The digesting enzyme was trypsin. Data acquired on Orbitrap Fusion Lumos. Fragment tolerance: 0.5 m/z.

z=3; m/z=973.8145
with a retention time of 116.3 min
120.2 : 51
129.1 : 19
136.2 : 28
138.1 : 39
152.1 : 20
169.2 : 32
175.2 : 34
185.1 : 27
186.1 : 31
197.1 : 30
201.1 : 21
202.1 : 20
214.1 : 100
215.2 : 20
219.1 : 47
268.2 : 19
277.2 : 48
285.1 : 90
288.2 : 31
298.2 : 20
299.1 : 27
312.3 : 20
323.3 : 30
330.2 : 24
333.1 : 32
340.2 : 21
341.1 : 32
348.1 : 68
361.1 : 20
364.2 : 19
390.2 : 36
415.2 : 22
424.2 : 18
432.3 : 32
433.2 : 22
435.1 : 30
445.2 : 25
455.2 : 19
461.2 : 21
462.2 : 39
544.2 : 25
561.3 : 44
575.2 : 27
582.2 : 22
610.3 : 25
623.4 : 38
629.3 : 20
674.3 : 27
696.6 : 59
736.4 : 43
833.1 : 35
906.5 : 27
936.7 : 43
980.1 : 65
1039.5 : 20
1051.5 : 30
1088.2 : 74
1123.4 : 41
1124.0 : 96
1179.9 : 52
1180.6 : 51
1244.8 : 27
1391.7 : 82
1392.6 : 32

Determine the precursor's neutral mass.
From (m/z − 1.00728) × 3 we get 2918.422 Da.

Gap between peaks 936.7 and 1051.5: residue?
They sit 114.8 apart, and that matches aspartate (D) (residue mass 115.0).

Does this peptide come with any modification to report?
Yes. To be listed: oxidation on M4 and carbamidomethylation on C12.

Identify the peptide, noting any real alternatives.
  VNAM[+15.9949]EIATDFFC[+57.0215]LPDKDTVLSTFLR - 0.99

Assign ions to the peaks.
- 120.2: immonium F
- 175.2: y1
- 186.1: a2
- 197.1: b2-NH3
- 214.1: b2
- 268.2: b3-NH3
- 285.1: b3
- 288.2: y2
- 312.3: y5^2+
- 415.2: b4-NH3
- 432.3: b4
- 435.1: y3
- 544.2: b5-NH3
- 561.3: b5
- 623.4: y5
- 674.3: b6
- 696.6: y12^2+
- 736.4: y6
- 833.1: y14^2+
- 906.5: y15^2+
- 936.7: y8
- 980.1: y16^2+
- 1051.5: y9
- 1088.2: y18^2+
- 1124.0: y19^2+
- 1179.9: y10
- 1180.6: y20^2+
- 1244.8: y21^2+
- 1391.7: y12
- 1392.6: y12 isotope

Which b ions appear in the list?
b2, b3, b4, b5 and b6.

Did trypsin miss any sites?
After K16; 1 in total.

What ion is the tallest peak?
m/z 214.1 is due to b2, that is, the first 2 residues (VN), charge 1+.